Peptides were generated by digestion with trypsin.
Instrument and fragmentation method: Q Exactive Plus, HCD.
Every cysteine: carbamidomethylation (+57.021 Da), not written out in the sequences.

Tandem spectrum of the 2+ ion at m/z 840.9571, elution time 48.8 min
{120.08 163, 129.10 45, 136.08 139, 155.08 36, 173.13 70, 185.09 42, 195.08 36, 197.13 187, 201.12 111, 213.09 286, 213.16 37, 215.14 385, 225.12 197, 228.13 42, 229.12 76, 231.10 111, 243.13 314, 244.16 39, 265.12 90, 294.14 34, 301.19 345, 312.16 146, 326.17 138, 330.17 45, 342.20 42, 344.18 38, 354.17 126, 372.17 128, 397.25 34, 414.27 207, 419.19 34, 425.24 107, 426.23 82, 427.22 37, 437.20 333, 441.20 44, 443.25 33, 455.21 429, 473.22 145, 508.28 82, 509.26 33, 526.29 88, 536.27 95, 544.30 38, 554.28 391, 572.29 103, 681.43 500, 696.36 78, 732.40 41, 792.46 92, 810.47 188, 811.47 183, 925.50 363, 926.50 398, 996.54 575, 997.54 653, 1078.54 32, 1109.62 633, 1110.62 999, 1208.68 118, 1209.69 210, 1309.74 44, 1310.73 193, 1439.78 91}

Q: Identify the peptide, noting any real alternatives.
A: {"ELETVLADEPGLLGPK": "99%"}

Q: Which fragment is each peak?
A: 129.10 -> y1-18, 155.08 -> PG internal, 173.13 -> TV-28 internal, 201.12 -> TV internal, 213.09 -> ET-18 internal, 213.16 -> VL internal, 215.14 -> a2, 225.12 -> b2-18, 231.10 -> ET internal, 243.13 -> b2, 244.16 -> y2, 301.19 -> y3, 312.16 -> ETV-18 internal, 330.17 -> ETV internal, 344.18 -> a3, 354.17 -> b3-18, 372.17 -> b3, 397.25 -> y4-17, 414.27 -> y4, 443.25 -> LETV internal, 455.21 -> b4-18, 473.22 -> b4, 544.30 -> a5, 554.28 -> b5-18, 572.29 -> b5, 681.43 -> y7, 792.46 -> y8-18, 810.47 -> y8, 925.50 -> y9, 926.50 -> y9+i, 996.54 -> y10, 997.54 -> y10+i, 1109.62 -> y11, 1208.68 -> y12, 1309.74 -> y13

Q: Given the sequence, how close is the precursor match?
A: The computed m/z is 840.9564; the error is therefore +0.9 ppm.

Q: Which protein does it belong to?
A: Nck-associated protein 1-like (NCKAP1L, P55160), residues 350 to 365.

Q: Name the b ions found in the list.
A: b2, b3, b4 and b5.

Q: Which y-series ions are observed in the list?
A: y2, y3, y4, y7, y8, y9, y10, y11, y12 and y13.